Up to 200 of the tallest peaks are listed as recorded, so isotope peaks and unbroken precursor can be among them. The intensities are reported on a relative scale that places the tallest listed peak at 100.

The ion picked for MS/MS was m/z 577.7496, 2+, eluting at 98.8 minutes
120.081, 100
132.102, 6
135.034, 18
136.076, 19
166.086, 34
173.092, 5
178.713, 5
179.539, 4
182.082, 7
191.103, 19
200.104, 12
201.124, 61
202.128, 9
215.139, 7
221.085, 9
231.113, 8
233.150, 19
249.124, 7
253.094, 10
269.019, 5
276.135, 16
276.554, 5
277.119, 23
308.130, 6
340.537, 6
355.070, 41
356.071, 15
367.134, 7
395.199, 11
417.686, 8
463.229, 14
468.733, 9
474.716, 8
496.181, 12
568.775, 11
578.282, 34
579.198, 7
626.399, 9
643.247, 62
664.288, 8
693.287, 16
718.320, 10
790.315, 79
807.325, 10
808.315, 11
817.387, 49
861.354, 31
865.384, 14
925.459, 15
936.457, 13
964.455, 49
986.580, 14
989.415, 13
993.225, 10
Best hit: DHNEFFAQF (0.99)
Calculated mass: 1153.4829 Da
Mass error: +1.5 ppm
Matched intensity: 38%
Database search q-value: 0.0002
Species: Homo sapiens
Neutral mass: 1153.485 Da
Residues the ladder does not order: D1-H2
Assignments: 166.086 [y1] | 253.094 [b2] | 367.134 [b3] | 496.181 [b4] | 643.247 [b5] | 790.315 [b6] | 861.354 [b7] | 989.415 [b8] | 276.135 [y2-18] | 277.119 [y2-17] | 120.081 [immonium F]

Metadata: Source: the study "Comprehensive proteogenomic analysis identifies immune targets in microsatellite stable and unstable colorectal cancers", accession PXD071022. Taxon: Homo sapiens. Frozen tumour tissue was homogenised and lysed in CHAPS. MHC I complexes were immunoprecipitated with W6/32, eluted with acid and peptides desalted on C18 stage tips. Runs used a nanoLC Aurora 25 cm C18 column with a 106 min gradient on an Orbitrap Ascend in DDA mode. Sample details: material: primary tumor tissue (colon); clinical group: colorectal adenocarcinoma; extract: HLA class I peptides (W6/32 immunoprecipitation). The samples were not digested with a protease. Measurements were performed with Orbitrap Ascend as the instrument.